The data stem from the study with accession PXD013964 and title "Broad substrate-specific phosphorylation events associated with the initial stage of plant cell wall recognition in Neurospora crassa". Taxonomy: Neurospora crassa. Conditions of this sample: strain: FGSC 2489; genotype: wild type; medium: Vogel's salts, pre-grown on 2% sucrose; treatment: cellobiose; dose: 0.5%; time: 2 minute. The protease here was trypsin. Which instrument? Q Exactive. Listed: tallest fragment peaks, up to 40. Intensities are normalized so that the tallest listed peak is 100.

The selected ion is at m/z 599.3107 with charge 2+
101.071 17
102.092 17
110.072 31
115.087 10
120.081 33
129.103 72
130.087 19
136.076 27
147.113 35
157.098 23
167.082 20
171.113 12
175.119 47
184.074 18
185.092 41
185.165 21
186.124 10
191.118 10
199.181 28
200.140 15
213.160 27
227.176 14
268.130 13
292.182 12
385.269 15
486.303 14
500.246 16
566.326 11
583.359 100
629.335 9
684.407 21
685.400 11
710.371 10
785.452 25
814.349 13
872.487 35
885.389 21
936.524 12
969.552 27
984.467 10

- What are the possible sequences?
  (+42.01)-ADPSTTPPLTR
Est. probability: 99%

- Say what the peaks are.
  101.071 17 ?
102.092 17 ?
110.072 31 ?
115.087 10 ?
120.081 33 ?
129.103 72 ?
130.087 19 ?
136.076 27 ?
147.113 35 ?
157.098 23 ?
167.082 20 ?
171.113 12 ?
175.119 47 y1
184.074 18 ?
185.092 41 ?
185.165 21 ?
186.124 10 ?
191.118 10 ?
199.181 28 ?
200.140 15 ?
213.160 27 ?
227.176 14 ?
268.130 13 ?
292.182 12 y5++
385.269 15 ?
486.303 14 y4
500.246 16 ?
566.326 11 y5-NH3
583.359 100 y5
629.335 9 ?
684.407 21 y6
685.400 11 ?
710.371 10 ?
785.452 25 y7
814.349 13 ?
872.487 35 y8
885.389 21 ?
936.524 12 ?
969.552 27 y9
984.467 10 ?

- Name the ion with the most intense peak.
  The identity of the m/z 583.359 peak is y5: the last 5 residues (PPLTR), charge 1+.